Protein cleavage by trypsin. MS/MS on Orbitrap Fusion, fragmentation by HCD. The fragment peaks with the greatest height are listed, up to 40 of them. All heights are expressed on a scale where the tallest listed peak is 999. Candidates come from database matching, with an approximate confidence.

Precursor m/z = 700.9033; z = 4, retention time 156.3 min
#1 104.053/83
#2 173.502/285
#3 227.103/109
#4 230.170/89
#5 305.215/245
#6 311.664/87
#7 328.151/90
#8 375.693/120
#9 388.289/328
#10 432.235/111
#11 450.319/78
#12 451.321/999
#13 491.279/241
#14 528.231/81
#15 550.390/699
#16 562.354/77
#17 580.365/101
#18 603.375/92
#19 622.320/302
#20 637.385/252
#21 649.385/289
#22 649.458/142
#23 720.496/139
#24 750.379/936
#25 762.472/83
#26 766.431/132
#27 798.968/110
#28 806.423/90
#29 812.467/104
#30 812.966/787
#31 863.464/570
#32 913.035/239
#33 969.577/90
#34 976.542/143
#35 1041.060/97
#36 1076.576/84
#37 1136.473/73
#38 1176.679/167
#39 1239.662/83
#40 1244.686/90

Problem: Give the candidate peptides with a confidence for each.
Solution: [+304.2071]-EGMQLISEK[+304.2071]PETEAVVK[+304.2071]
Chance of being right: 99%
Not ruled out: none

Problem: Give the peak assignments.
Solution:
- y1, 451.321
- y2, 550.390
- y3, 649.458
- y4, 720.496
- y8, 1176.679
- y11^2, 913.035
- y12^2, 969.577
- b2, 491.279
- b3, 622.320
- b4, 750.379
- b5, 863.464
- b6, 976.542
- b9^2, 812.966
- b13^2, 1041.060
- b14^2, 1076.576
- internal PE, 227.103
- internal PET, 328.151
- internal PETEA, 528.231
- internal EK[+304.2071], 562.354
- internal SEK[+304.2071], 649.385
- internal ISEK[+304.2071], 762.472
- immonium M, 104.053
- tag ion, 305.215

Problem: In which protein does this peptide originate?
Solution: Spectrin beta chain, non-erythrocytic 1 (Sptbn1, Q62261), residues 1336 to 1352.

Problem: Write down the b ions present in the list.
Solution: b2, b3, b4, b5, b6, b9, b13 and b14.

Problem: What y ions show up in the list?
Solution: y1, y2, y3, y4, y8, y11 and y12.